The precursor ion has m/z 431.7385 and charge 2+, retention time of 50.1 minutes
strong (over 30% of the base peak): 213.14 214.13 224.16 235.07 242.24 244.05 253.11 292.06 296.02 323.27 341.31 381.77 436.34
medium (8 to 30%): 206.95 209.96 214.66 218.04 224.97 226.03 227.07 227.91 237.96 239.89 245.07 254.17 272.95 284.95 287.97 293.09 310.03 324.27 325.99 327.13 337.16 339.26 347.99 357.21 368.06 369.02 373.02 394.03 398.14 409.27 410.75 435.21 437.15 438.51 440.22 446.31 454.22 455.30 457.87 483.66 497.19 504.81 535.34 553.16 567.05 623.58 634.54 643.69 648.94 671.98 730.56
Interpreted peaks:
y2 +SM[+15.9949]	253.11
y3 +G	310.03
y4 +V	409.27
b2 +QI	242.24
b3 +V	341.31
b4 +L	454.22
b2-H2O	224.16
b3-H2O	323.27
b4-H2O	436.34
b5-H2O	535.34
b4-H2O M+1	437.15
Peptide: QIVLVGSM[+15.9949]
Confidence: near certain
Modifications: oxidation on M8
Molecular formula: C37H67N9O12S
Calculated monoisotopic mass: 861.4630 Da
Bonds covered: 5 of 7
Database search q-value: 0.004
Measured neutral mass: 861.462 Da
Peptide ends: one end was not made by the enzyme
Stretches of unproven order: Q1-I2, S7-M8

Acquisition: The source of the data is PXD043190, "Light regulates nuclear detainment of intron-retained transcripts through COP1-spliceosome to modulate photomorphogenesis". Organism: Arabidopsis thaliana. Recorded for this sample: genotype: DCS5 overexpression (YFP tag); treatment: immunoprecipitation bait DCS5 (YFP tag). The sample was digested using trypsin. Instrument: Orbitrap Fusion (fragmentation by HCD). Fragment masses are of low resolution, good to about 0.5 m/z.